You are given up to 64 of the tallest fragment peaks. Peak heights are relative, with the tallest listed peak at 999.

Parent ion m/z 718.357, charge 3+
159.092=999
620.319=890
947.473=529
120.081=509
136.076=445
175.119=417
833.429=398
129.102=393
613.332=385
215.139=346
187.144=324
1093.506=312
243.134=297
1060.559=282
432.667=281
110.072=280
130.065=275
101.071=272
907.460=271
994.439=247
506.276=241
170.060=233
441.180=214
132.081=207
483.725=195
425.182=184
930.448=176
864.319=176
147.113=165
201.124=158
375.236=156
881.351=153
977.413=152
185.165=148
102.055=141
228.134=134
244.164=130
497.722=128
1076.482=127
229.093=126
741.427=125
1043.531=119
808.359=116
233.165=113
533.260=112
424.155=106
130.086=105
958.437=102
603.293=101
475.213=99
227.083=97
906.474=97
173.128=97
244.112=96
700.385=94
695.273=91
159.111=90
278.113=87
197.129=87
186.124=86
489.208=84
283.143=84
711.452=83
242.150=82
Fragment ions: 101.07 imm(Q) | 102.06 imm(E) | 110.07 imm(H) | 159.09 imm(W) | 173.13 int(SL-CO) | 175.12 y1 | 201.12 int(SL) | 228.13 int(LN) | 229.09 int(NN) | 375.24 y3 | 432.67 b7-NH3 2+ | 441.18 b7 2+ | 489.21 b8-NH3 2+ | 497.72 b8 2+ | 506.28 y4 | 603.29 y5-NH3 | 620.32 y5 | 833.43 y7 | 864.32 b7-NH3 | 881.35 b7 | 930.45 y8-NH3 | 947.47 y8 | 977.41 b8-NH3 | 994.44 b8 | 1043.53 y9-NH3 | 1060.56 y9 | 1076.48 b9-NH3 | 1093.51 b9
Possible identities:
  WGQEQHDLVLNNVNMSLR (prob. 99%)
Modifications: none
Molecular formula: C92H145N29O29S
Calculated mass: 2152.0484 Da
Intensity explained: 53%
Order not fixed by the main ion series: W1-D7, N12-V13, S16-L17

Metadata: Material from Drosophila melanogaster was analysed. The digestion used trypsin. Spectra were acquired by HCD fragmentation; the instrument was Q Exactive.